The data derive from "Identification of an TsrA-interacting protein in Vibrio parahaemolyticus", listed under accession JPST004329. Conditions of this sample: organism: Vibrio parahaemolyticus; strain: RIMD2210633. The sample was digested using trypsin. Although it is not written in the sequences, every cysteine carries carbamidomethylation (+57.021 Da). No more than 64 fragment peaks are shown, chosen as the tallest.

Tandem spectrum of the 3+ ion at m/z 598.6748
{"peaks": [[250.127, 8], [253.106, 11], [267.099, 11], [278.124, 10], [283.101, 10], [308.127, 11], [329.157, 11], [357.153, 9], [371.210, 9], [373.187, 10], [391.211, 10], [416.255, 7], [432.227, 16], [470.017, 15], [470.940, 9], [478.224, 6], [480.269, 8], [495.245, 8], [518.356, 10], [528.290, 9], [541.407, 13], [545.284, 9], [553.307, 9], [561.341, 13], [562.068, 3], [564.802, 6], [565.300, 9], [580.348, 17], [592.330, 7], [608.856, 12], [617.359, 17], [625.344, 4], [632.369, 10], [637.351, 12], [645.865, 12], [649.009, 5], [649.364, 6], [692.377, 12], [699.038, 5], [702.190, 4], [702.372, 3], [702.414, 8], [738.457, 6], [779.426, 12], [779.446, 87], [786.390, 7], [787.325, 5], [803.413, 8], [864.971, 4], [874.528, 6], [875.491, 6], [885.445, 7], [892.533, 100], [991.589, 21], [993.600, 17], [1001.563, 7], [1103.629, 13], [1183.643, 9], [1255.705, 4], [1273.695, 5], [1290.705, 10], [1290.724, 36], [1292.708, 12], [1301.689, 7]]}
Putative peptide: NYLLGNQVIFDTLKR (confidence 0.99)
Mods: none; Elemental formula: C82H132N22O23; Calculated monoisotopic mass: 1792.9836 Da; Cleavages seen: 7 of 14; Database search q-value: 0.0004
Explained peaks: 373.187 [b3-H2O+]; 617.359 [y10++]; 632.369 [y5+]; 637.351 [y11-NH3++]; 645.865 [y11++]; 702.414 [y12++]; 779.446 [y6+]; 786.390 [b7-NH3+]; 803.413 [b7+]; 874.528 [y7-H2O+]; 875.491 [y7-NH3+]; 885.445 [b8-NH3+]; 892.533 [y7+]; 991.589 [y8+]; 1273.695 [y11-NH3+]; 1290.724 [y11+]